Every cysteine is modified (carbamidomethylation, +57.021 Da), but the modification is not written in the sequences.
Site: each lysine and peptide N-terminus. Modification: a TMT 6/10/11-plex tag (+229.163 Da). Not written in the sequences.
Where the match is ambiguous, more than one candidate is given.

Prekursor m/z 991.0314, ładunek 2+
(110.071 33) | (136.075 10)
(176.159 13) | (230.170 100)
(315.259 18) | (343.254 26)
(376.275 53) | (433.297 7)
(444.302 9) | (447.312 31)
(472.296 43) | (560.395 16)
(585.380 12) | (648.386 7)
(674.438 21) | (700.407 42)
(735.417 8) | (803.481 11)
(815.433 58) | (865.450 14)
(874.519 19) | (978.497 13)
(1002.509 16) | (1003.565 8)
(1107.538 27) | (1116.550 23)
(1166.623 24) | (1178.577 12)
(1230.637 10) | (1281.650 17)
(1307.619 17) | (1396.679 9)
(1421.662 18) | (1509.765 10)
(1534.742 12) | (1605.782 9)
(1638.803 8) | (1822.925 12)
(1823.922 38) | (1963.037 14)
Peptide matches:
1. LELDDYEAENLAK: 99%
Mods: only the fixed ones
Molecular formula: C82[13C]8H143N17[15N]2O30
Precursor mass error: +1.3 ppm
Share of listed intensity explained: 77%
Cleavages seen: 12 of 12
Protein: Regulator of G-protein signaling 7 (NEMVEDRAFT_v1g230662, A7SPN2)
Neutral mass: 1980.048 Da
Fragment ions: imm Y = 136.075; intact tag = 230.170; a1 = 315.259; b1 = 343.254; y1 = 376.275; a2 = 444.302; y2 = 447.312; b2 = 472.296; y3 = 560.395; b3 = 585.380; y4 = 674.438; b4 = 700.407; y5 = 803.481; b5 = 815.433; y6 = 874.519; b6 = 978.497; y7 = 1003.565; b7 = 1107.538; y8 = 1166.623; b8 = 1178.577; y9 = 1281.650; b9 = 1307.619; y10 = 1396.679; b10 = 1421.662; y11 = 1509.765; b11 = 1534.742; b12 = 1605.782; y12 = 1638.803

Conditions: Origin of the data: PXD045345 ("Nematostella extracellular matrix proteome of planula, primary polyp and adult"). The sample was prepared from Nematostella vectensis. Experimental condition: material: decellularized mesoglea (extracellular matrix). Digestion: trypsin. Which instrument? Q Exactive.